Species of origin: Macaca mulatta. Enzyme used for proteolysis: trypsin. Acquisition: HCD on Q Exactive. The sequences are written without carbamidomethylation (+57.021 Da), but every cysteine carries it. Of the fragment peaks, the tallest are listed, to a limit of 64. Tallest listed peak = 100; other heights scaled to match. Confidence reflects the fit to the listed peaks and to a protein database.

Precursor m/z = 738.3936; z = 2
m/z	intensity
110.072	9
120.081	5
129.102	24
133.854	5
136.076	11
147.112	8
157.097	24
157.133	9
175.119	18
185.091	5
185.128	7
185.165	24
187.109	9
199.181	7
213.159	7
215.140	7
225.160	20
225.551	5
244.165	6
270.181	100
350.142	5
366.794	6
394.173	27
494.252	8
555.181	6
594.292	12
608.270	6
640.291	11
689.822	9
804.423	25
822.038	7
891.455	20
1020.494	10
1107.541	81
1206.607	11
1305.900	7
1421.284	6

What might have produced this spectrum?
GVLVSESPITVSCK - very strong

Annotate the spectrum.
270.181 (b(3)), 1107.541 (y(10)), 394.173 (y(3)), 804.423 (y(7)), 185.165 (internal VL-CO), 157.097 (b(2)), 129.102 (a(2)), 891.455 (y(8)), 594.292 (y(5)), 1206.607 (y(11)), 1020.494 (y(9)), 187.109 (internal VS), 147.112 (y(1)), 213.159 (internal VL), 215.140 (internal IT), 185.091 (internal SP)

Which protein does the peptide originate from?
Vascular cell adhesion protein 1 (VCAM1, F6W7X9), residues 413 to 426.

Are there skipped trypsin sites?
The peptide contains none.

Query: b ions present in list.
b2 and b3.

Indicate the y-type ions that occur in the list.
y1, y3, y5, y7, y8, y9, y10 and y11.